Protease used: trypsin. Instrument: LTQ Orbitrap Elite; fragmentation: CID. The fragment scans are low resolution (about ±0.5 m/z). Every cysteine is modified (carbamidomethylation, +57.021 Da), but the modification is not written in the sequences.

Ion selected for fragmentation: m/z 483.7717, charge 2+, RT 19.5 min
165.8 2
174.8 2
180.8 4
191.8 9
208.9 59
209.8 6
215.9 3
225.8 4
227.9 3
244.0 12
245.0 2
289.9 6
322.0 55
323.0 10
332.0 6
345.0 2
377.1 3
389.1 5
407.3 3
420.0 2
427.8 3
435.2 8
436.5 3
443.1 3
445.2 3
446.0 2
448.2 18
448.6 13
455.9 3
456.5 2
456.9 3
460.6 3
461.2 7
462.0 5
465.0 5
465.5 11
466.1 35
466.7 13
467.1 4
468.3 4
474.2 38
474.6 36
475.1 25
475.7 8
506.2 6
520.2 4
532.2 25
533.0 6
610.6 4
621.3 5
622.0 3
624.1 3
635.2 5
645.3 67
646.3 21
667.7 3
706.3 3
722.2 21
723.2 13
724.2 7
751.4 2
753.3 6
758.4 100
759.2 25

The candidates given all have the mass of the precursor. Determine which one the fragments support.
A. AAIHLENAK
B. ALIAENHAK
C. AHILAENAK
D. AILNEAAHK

AHILAENAK, option C. Matches (b and y ions) = 5 for A, 1 for B, 11 for C and 1 for D.

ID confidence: 0.99
Explained peaks: {"y3": 332.0, "y4": 461.2, "y5": 532.2, "y6": 645.3, "y7": 758.4, "y8(2+)": 448.2, "b2": 208.9, "b3": 322.0, "b4": 435.2, "b5": 506.2, "b6": 635.2, "y4-H2O": 443.1, "precursor-H2O(2+)": 474.6, "y5 13C": 533.0, "y6 13C": 646.3, "y7 13C": 759.2}